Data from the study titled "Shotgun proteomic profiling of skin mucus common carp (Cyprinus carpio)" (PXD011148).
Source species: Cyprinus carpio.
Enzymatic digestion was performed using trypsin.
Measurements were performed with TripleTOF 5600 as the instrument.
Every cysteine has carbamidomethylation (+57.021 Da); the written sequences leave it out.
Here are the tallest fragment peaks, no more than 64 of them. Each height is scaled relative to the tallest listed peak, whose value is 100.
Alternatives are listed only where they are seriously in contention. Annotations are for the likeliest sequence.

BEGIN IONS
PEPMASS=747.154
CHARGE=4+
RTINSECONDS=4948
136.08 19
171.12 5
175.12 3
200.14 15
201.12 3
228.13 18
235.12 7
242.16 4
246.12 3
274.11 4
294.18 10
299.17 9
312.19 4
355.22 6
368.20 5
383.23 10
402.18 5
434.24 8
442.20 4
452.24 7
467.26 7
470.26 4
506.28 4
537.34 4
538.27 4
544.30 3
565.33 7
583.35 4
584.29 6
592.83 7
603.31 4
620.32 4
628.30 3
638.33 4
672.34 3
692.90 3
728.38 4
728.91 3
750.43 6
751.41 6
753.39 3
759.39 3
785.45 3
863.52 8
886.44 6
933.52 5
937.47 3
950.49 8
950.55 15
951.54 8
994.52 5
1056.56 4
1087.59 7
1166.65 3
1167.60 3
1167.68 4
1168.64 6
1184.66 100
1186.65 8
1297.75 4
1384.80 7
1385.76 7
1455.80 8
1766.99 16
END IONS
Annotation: 175.12 [y1] | 750.43 [y6] | 863.52 [y7] | 950.55 [y8] | 1087.59 [y9] | 544.30 [y9 2+] | 1184.66 [y10] | 592.83 [y10 2+] | 1297.75 [y11] | 692.90 [y12 2+] | 1455.80 [y13] | 1766.99 [y16] | 228.13 [b2] | 299.17 [b3] | 886.44 [b8] | 1056.56 [b10] | 506.28 [y4-NH3] | 620.32 [y5-NH3] | 933.52 [y8-NH3] | 1166.65 [y10-H2O] | 368.20 [b4-H2O] | 467.26 [b5-H2O] | 200.14 [a2] | 294.18 [internal-PTL-H2O] | 312.19 [internal-PTL] | 383.23 [internal-PTLA] | 402.18 [internal-CLQ] | 470.26 [internal-PTLAS] | 136.08 [imm(Y)]
Matches:
#1 NIASVCLQIGYPTLASIPHSIINGYKR	99%
Modifications: only the fixed ones; Theoretical neutral mass: 2984.5906 Da; Bond coverage: 14 of 26; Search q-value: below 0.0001; Observed mass: 2984.587 Da; Residues the ladder does not order: N1-I2, S4-Q8, I9-G10, P12-L14, I22-K26